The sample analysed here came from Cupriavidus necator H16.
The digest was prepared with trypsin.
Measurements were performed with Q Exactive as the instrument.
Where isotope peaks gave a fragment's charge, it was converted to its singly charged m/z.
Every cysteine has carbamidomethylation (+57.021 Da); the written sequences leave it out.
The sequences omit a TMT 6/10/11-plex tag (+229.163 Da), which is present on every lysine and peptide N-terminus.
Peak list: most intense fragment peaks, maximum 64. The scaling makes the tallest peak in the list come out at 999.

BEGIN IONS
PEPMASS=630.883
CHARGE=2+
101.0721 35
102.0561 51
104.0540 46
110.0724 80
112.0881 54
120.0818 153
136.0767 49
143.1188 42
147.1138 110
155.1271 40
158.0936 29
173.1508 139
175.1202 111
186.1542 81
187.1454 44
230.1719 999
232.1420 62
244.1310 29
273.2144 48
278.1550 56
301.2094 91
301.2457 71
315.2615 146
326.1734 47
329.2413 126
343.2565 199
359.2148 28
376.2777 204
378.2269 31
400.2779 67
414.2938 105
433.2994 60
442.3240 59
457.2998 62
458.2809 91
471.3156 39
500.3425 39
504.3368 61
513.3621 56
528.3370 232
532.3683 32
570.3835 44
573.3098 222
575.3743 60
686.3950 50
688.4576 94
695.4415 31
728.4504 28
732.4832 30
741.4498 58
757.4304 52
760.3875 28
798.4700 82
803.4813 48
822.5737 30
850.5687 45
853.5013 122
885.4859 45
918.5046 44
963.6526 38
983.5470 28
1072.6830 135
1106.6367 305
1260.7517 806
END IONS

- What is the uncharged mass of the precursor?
  1259.751 Da, obtained as 2 × (m/z − 1.00728).

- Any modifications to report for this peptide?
  No, nothing to report.

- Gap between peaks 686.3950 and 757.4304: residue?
  The observed gap, 71.0354, agrees with the residue mass of alanine (A), 71.0371.

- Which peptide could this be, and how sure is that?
  IDDLAQK
Match probability: 0.99

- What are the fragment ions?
  y1 (376.2777), y2 (504.3368), y3 (575.3743), y4 (688.4576), y5 (803.4813), y6 (918.5046), b1 (343.2565), b2 (458.2809), b3 (573.3098), b4 (686.3950), b5 (757.4304), b6 (885.4859), a1 (315.2615), parent (1260.7517), imm. Q (101.0721), intact tag (230.1719)

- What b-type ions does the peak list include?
  b1, b2, b3, b4, b5 and b6.

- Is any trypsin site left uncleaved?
  None.